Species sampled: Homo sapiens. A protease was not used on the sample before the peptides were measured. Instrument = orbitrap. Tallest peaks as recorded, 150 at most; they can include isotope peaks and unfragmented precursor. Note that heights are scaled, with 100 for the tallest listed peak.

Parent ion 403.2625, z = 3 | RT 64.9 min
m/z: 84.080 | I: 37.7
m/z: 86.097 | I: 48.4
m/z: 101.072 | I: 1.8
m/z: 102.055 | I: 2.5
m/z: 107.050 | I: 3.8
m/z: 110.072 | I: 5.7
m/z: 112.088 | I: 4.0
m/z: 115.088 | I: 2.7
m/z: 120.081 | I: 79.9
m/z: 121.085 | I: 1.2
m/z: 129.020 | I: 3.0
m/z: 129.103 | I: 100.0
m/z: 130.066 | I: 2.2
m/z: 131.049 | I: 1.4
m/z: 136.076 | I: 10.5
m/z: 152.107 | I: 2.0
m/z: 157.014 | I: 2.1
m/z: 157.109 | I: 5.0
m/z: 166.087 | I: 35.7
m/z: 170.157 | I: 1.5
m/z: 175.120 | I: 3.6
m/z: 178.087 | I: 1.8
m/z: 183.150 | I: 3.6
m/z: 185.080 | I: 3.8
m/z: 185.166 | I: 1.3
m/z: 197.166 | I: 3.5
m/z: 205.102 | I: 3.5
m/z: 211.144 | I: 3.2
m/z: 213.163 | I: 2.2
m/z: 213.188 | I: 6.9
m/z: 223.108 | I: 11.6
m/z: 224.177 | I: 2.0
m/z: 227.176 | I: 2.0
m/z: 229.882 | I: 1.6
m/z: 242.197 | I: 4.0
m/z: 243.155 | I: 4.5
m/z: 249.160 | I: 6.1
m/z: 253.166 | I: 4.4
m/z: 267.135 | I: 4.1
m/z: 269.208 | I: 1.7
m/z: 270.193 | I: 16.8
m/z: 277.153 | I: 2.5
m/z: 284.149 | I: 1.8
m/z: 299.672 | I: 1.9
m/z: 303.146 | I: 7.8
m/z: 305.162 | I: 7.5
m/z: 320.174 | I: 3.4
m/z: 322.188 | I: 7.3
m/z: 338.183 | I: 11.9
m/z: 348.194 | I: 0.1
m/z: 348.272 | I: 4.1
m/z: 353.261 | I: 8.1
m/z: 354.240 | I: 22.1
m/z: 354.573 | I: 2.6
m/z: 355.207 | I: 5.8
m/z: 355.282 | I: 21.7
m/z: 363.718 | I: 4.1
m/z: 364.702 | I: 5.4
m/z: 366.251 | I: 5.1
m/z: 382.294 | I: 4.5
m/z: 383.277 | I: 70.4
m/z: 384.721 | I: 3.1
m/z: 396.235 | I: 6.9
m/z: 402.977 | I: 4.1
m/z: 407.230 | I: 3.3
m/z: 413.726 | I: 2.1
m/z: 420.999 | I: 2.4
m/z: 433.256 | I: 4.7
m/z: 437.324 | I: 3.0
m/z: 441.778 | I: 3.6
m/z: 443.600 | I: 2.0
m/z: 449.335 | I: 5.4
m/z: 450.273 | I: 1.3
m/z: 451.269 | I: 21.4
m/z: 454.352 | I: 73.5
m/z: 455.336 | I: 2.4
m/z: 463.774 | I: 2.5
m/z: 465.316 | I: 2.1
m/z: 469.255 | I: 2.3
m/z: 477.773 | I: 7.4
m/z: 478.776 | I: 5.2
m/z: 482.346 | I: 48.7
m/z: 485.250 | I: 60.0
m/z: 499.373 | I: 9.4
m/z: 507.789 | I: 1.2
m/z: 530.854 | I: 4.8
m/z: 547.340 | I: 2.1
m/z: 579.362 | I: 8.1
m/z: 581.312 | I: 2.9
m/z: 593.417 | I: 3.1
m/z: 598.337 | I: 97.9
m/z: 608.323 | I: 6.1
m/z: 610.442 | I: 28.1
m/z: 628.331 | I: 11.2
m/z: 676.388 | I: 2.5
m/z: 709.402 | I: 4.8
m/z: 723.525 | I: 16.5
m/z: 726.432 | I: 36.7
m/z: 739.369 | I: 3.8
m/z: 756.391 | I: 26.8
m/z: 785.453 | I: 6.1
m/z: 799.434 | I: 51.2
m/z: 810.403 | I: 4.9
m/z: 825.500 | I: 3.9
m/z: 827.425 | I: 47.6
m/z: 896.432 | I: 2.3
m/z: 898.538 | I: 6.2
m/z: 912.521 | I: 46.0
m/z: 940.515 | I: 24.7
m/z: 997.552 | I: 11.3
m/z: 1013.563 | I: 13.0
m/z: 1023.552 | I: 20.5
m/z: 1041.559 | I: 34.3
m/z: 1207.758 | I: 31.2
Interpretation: RLLVKLYRF
Assignment confidence: 99%
Other contenders: none in contention
Mods: none
Calculated mass: 1206.7601 Da
Precursor error: +4.6 ppm
Protein: Large ribosomal subunit protein eL18 (RPL18, Q07020)
Order not fixed by the main ion series: R1-L2
Peaks accounted for: imm(K-NH3) (84.080), imm(L/I) (86.097), imm(R-NH3) (112.088), imm(F) (120.081), imm(F) iso1 (121.085), imm(Y) (136.076), y1 (166.087), internal LL (227.176), a2 (242.197), internal LY-CO (249.160), b2-NH3 (253.166), b2 (270.193), internal LY (277.153), y4++ (299.672), y2-NH3 (305.162), internal YR (320.174), y2 (322.188), b6-H2O++ (353.261), y5-NH3++ (355.207), a3 (355.282), y5++ (363.718), b3-NH3 (366.251), b3 (383.277), internal LYR (433.256), a4 (454.352), b4-NH3 (465.316), b4 (482.346), y3 (485.250), y4-NH3 (581.312), b5-NH3 (593.417), y4 (598.337), b5 (610.442), y5-NH3 (709.402), b6 (723.525), y5 (726.432), y6 (825.500)